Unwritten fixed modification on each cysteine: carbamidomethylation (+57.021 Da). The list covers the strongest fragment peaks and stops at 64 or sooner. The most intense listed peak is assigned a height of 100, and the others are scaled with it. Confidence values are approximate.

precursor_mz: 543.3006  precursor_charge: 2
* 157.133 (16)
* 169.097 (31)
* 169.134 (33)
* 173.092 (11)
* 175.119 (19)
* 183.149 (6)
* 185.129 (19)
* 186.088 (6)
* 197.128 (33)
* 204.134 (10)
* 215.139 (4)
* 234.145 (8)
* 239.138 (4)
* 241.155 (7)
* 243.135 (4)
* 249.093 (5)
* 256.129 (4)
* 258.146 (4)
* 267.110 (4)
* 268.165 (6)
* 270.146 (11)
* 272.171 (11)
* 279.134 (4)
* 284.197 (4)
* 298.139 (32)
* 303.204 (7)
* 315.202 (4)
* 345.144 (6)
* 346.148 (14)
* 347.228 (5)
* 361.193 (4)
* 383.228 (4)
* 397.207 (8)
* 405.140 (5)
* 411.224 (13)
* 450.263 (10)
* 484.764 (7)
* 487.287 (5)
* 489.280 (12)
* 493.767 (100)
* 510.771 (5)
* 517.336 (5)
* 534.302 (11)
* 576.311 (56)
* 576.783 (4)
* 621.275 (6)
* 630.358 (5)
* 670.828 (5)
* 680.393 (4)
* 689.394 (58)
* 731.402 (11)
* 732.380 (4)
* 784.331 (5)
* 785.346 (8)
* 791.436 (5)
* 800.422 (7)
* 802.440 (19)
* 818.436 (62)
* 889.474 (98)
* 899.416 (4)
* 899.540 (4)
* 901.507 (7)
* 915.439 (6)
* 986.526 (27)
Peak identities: 493.767: y9++; 889.474: y8; 818.436: y7; 689.394: y6; 576.311: y5; 169.134: a2; 197.128: b2; 298.139: int PAE; 169.097: int PA; 986.526: y9; 175.119: y1; 411.224: int PAEL; 489.280: y4; 397.207: b4; 800.422: y7-H2O; 484.764: y9-H2O++; 268.165: b3; 215.139: int EL-CO; 243.135: int EL
Candidate peptides:
1. VPAELSSQVR [99%]
Chemical formula: C46H80N14O16; Monoisotopic mass: 1084.5877 Da; Error: -0.9 ppm; Explained intensity: 66%; Bond coverage: 7 of 9; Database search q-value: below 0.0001; Protein: Probable inorganic carbon transporter subunit DabA (dabA, O67026); Precursor neutral mass: 1084.587 Da; Residues the ladder does not order: S7-V9

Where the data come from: Sample origin: Aquifex aeolicus. Cells lysed, total soluble and membrane proteins solubilised in 5% SDS, trypsin digested on S-Trap micro columns; nano-LC C18 (EASY-spray) on Q Exactive Plus, top-10 data-dependent acquisition, Proteome Discoverer/Sequest search. Protein digestion was performed with trypsin. The spectra were recorded with HCD fragmentation.